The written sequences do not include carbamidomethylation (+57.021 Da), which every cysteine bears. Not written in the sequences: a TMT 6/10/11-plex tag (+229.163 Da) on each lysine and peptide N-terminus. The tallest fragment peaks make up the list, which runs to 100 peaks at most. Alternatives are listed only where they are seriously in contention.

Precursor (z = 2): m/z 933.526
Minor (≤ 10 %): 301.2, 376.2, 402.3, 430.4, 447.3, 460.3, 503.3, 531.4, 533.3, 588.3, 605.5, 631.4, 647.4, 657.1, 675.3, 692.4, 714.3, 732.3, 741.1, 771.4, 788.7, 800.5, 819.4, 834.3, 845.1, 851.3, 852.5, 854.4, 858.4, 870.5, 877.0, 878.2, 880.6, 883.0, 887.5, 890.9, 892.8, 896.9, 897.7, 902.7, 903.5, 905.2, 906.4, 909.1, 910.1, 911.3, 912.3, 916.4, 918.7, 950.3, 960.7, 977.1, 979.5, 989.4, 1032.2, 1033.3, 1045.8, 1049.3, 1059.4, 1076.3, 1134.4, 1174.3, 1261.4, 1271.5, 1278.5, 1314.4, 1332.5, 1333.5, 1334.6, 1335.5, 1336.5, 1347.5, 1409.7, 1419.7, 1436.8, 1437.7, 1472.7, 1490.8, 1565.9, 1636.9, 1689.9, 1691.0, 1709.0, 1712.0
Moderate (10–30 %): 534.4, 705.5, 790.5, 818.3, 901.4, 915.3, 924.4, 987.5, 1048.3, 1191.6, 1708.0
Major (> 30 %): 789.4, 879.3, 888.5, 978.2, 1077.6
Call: AETGSGFVVPSASAK [near certain, 99%]
Mods: only the fixed ones | Chemical formula: C77[13C]8H138N18[15N]2O26 | Theoretical neutral mass: 1865.0300 Da | Intensity explained: 59% | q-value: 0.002 | Specificity: one end was not made by the enzyme | Residues the ladder does not order: G4-S5
Fragment ions: b1 301.2, y1 376.2, b2 430.4, y2 447.3, b3 531.4, y3 534.4, y4 605.5, a5 647.4, y5 692.4, b6 732.3, y6-H2O 771.4, y6 789.4, y6 isotope 790.5, y7-H2O 870.5, b7 879.3, y7 888.5, p-H2O++ 924.4, b8 978.2, y8 987.5, b9-H2O 1059.4, b9 1077.6, y10 1191.6, b12 1332.5, y12 1335.5, y12 isotope 1336.5, y13 1436.8, y13 isotope 1437.7, b14 1490.8, y14 1565.9

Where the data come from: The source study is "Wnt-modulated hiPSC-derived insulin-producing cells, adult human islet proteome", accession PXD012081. The sample is from Homo sapiens. Recorded for this sample: run type: fraction series; material: hiPSC-derived pancreatic endocrine cells and adult pancreatic islets (mixed in TMT pool); extract: basic pH reversed-phase peptide fraction. Proteins were cut into peptides with trypsin. The mass spectrometer used was Orbitrap Fusion, with CID as the fragmentation method. Expect fragment mass errors of up to 0.5 m/z.